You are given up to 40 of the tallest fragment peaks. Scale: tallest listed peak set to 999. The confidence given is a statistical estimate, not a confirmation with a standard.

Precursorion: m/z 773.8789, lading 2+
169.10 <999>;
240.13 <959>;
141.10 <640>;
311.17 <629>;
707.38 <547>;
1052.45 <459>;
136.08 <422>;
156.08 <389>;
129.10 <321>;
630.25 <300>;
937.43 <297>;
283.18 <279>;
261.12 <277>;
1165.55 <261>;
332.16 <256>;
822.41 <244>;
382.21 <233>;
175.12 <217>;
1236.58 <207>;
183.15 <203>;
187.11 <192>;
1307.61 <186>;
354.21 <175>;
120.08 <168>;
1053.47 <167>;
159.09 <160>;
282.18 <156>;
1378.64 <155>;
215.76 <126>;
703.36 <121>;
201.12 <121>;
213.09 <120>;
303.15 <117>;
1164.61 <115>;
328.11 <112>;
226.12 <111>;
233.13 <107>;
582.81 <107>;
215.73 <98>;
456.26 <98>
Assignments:
y1 175.12
y7 707.38
y8 822.41
y9 937.43
y10 1052.45
y11 1165.55
y12 1236.58
y13 1307.61
b2 169.10
b3 240.13
b4 311.17
b5 382.21
a2 141.10
a4 283.18
a5 354.21
internal TV 201.12
immonium F 120.08
Top hit: APAAAIDDDGFATVGR, 0.99
Molecular formula: C66H103N19O24
Theoretical neutral mass: 1545.7423 Da
Error: +0.6 ppm
Explained intensity: 61%
Measured neutral mass: 1545.743 Da
Specificity: one end was not made by the enzyme

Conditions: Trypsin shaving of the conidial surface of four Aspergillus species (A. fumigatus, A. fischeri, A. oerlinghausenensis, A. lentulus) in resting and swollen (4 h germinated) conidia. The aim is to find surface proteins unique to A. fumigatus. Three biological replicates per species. Protein cleavage by trypsin. Data were collected on Q Exactive HF.